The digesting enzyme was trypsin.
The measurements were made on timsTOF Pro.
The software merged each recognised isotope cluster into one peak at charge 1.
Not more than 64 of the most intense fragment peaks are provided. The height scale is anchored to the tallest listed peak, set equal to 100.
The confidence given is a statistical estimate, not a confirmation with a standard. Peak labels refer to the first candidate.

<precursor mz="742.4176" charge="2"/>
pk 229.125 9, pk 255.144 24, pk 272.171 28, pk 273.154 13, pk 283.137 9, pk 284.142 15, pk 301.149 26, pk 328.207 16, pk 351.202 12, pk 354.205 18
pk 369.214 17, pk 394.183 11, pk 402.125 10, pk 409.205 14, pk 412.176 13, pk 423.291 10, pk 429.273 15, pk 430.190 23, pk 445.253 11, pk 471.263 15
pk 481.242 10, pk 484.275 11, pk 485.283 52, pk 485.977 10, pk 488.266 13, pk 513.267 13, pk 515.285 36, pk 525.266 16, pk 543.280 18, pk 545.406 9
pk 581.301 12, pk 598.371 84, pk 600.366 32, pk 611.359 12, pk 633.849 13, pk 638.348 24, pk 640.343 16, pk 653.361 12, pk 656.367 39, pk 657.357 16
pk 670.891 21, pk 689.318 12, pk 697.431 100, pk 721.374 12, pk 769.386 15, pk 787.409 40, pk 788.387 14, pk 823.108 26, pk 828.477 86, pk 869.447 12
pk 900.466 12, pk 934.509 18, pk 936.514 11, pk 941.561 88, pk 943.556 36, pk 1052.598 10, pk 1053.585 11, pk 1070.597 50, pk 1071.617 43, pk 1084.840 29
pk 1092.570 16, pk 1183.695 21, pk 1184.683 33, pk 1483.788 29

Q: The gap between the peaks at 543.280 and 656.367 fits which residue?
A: Measured gap 113.087 versus residue mass 113.084: a match to leucine or isoleucine (L/I).

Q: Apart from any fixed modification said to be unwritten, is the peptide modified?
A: No reportable modification.

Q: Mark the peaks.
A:
y2: 272.171
y4: 485.283
y5: 598.371
y6: 697.431
y7: 828.477
y8: 941.561
y9: 1070.597
y10: 1183.695
b4: 301.149
b6: 543.280
b7: 656.367
b8: 787.409
y2-NH3: 255.144
y9-H2O: 1052.598
y9-NH3: 1053.585
b4-H2O: 283.137
b6-H2O: 525.266
b7-H2O: 638.348
b8-H2O: 769.386
a4: 273.154
a6: 515.285

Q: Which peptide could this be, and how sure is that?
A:
1. GATALELMVLNVPR, high

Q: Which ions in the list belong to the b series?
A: b4, b6, b7 and b8.